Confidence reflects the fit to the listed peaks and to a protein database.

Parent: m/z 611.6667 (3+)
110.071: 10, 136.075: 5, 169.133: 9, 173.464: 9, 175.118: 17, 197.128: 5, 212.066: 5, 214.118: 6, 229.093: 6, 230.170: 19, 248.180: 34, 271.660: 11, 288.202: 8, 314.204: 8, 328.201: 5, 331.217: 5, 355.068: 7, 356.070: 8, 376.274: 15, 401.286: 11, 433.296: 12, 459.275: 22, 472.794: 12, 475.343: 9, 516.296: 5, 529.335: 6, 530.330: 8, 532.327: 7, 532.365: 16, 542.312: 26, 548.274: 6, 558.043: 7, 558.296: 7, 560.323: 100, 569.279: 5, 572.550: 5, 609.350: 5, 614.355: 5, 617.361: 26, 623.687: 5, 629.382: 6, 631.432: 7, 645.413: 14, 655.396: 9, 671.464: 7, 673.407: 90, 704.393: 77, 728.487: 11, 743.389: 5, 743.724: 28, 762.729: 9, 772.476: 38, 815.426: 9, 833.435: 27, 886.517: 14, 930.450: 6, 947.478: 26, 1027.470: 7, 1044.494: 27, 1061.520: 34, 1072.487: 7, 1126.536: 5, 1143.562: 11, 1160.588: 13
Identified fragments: y1 = 175.118, internal VN = 214.118, internal NN = 229.093, intact tag = 230.170, y2 = 288.202, internal TIV = 314.204, b1 = 331.217, y3 = 401.286, b2 = 459.275, y4 = 530.330, a3 = 532.327, b3-H2O = 542.312, b3 = 560.323, y5 = 617.361, a4 = 645.413, b4-H2O = 655.396, b4 = 673.407, y6 = 704.393, b5 = 772.476, y7-H2O = 815.426, y7 = 833.435, b6 = 886.517, y8-NH3 = 930.450, y8 = 947.478, y9-NH3 = 1044.494, y9 = 1061.520, y10-NH3 = 1143.562, y10 = 1160.588
First choice: (tmt)-TQTIVNNESSEILR 0.99
Formula: C74[13C]4H134N21[15N]O28
Calculated mass: 1831.9842 Da
Precursor error: -3.3 ppm
Intensity explained: 68%
Bonds covered: 13 of 13
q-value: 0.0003
From protein: GST C-terminal domain-containing protein (CTHT_0030670, G0S446)
Protein positions: 92-105

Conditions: The sample analysed here came from Thermochaetoides thermophila. Experimental condition: strain: CGMCC 3.17990; material: mycelium; medium: CCM medium; time: 3 days growth; temperature: 30, 50 and 55 °C mixed in one TMT set; fraction: 13. Proteolysis was carried out with trypsin. The instrument in this experiment was Q Exactive Plus; ions were fragmented by HCD.